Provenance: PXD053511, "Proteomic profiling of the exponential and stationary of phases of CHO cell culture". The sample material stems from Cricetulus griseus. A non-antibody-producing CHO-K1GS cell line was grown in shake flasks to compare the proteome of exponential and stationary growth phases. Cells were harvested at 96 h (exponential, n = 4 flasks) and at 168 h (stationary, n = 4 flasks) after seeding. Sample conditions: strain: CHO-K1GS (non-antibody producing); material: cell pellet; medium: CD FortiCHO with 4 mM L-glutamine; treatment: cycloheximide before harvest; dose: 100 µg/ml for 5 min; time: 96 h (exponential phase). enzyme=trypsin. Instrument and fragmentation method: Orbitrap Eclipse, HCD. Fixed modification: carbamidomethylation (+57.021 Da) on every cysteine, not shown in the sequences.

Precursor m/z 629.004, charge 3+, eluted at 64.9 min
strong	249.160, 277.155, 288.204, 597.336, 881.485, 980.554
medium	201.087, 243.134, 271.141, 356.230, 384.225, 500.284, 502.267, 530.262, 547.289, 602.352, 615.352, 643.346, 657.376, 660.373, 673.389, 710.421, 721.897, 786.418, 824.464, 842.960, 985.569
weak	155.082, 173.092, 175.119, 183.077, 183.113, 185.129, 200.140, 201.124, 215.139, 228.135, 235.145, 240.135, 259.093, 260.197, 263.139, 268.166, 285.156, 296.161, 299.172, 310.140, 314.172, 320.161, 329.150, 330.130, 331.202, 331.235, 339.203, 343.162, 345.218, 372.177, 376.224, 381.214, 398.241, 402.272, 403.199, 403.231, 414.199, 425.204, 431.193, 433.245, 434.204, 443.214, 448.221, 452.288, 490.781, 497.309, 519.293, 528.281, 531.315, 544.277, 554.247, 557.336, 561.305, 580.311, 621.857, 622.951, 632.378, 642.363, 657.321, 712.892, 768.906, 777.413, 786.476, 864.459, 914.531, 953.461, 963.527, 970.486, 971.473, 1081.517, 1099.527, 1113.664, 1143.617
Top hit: EALEEAEKAQIAAEAAIK, confident, 99%
Modifications: none
Molecular formula: C81H137N21O30
Matched intensity: 22%
Bond coverage: 15 of 17
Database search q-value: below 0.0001
Order not fixed by the main ion series: E1-A2, I17-K18
Peaks accounted for: 173.09 [a2], 183.08 [b2-H2O], 201.09 [b2], 260.20 [y2], 296.16 [b3-H2O], 314.17 [b3], 330.13 [internal EEA], 331.24 [y3], 343.16 [internal AAEA], 372.18 [internal LEE], 384.23 [internal AQIA], 402.27 [y4], 425.20 [b4-H2O], 443.21 [b4], 531.32 [y5], 554.25 [b5-H2O], 557.34 [y11++], 602.35 [y6], 621.86 [y12++], 657.38 [y13++], 673.39 [y7], 712.89 [y14-H2O++], 721.90 [y14++], 777.41 [y15-H2O++], 786.42 [y15++], 786.48 [y8], 842.96 [y16++], 914.53 [y9], 953.46 [b9-H2O], 971.47 [b9], 985.57 [y10], 1081.52 [b10-H2O], 1099.53 [b10], 1113.66 [y11]
Another precursor seems to contribute: IYVGNLPPDIR (2+), giving 175.12 [y1], 277.16 [b2], 288.20 [y2], 376.22 [b3], 403.23 [y3], 433.25 [b4], 500.28 [y4], 547.29 [b5], 597.34 [y5], 660.37 [b6], 710.42 [y6], 824.46 [y7], 881.49 [y8], 980.55 [y9], 1143.62 [y10]